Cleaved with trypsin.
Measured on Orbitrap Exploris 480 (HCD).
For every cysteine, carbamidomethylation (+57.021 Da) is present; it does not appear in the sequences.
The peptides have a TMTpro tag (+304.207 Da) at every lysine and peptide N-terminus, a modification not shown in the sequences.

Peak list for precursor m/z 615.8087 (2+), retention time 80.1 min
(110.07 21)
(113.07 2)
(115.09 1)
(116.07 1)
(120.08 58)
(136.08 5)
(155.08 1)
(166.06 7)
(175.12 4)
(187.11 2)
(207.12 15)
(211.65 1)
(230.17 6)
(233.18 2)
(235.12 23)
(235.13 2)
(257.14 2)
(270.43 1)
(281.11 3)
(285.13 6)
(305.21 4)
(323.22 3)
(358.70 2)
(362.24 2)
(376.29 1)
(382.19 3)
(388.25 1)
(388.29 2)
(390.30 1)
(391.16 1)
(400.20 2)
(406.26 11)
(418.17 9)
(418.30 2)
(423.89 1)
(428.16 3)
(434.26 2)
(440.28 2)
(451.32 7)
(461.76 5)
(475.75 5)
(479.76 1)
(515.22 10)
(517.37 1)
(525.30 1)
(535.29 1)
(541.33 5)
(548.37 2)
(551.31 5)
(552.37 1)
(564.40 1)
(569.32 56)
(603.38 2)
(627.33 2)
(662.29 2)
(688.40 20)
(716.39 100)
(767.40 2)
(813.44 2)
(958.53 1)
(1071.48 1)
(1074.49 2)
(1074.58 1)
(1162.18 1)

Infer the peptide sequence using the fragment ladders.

The precursor at m/z 615.8087, charge 2+, has a neutral mass of 1229.603 Da.

From a start of water plus a proton (19.018), the y ions read from the C-terminal end:
y2 281.11: +262.09 = a gap (could be D + F, or M + M, in either order)
y3 418.17: +137.06 = H
y4 515.22: +97.05 = P
y5 662.29: +147.07 = F
Whole peptide (MH+) minus the last y ion: 568.32 = a gap (could be T + Y, after taking off the terminal +304.21, in either order)

Take a proton (1.007) as the start and read the b series from the N-terminus:
b1 406.26: +405.25 = T with the terminal +304.21
b2 569.32: +163.06 = Y
b3 716.39: +147.07 = F
b4 813.44: +97.05 = P
From the last b ion up to MH+ less water: 399.16 = a stretch of undetermined residues

These steps get as far as TYFPH(262.09 Da), leaving the gaps open.

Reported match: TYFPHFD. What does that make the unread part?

The gap of 262.09 is FD, calculated 262.095.
Peptide mass: 1229.604 Da (calculated).

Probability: 95%
Labelled peaks:
  110.07 immonium H
  120.08 immonium F
  136.08 immonium Y
  207.12 int. PH-CO
  235.12 int. PH
  257.14 int. HF-CO
  281.11 y2
  285.13 int. HF
  305.21 tag ion
  382.19 int. FPH
  406.26 b1
  418.17 y3
  475.75 b5++
  515.22 y4
  541.33 a2
  551.31 b2-H2O
  569.32 b2
  662.29 y5
  688.40 a3
  716.39 b3
  813.44 b4